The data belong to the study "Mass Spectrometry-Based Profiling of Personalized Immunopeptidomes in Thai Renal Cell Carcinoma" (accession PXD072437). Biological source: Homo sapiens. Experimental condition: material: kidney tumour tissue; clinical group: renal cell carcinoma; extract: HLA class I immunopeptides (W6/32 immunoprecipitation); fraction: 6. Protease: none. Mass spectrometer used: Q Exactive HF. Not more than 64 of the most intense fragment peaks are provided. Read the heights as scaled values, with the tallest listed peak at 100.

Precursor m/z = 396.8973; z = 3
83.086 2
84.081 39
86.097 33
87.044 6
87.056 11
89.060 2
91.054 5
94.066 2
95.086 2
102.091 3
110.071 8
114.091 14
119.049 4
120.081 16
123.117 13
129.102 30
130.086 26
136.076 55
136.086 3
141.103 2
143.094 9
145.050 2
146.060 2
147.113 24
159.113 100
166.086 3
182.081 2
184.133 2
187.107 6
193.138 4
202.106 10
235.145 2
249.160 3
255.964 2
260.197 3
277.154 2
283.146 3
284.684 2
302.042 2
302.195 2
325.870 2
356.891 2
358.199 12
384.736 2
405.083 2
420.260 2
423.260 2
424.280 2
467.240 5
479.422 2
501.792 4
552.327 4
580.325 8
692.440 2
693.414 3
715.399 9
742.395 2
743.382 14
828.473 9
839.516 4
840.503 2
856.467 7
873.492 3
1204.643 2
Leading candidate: SVYFRLYLK
Certainty: very strong, 99%
Competing matches: nothing close
Modified residues: none
Monoisotopic mass: 1187.6703 Da
Backbone bonds with an ion: 6 of 8
From protein: Serine-protein kinase ATM (ATM, Q13315)
Residues: 169-177
Organism: Homo sapiens
Neutral mass: 1187.670 Da
Assigned peaks:
84.081 → K-NH3 immonium
86.097 → L/I immonium
120.081 → F immonium
129.102 → y1-H2O
130.086 → y1-NH3
136.076 → Y immonium
147.113 → y1
159.113 → a2
187.107 → b2
249.160 → int LY-CO
260.197 → y2
277.154 → int LY
420.260 → y6²⁺
423.260 → y3
467.240 → int YFR
501.792 → y7²⁺
580.325 → int YFRL
692.440 → y5
839.516 → y6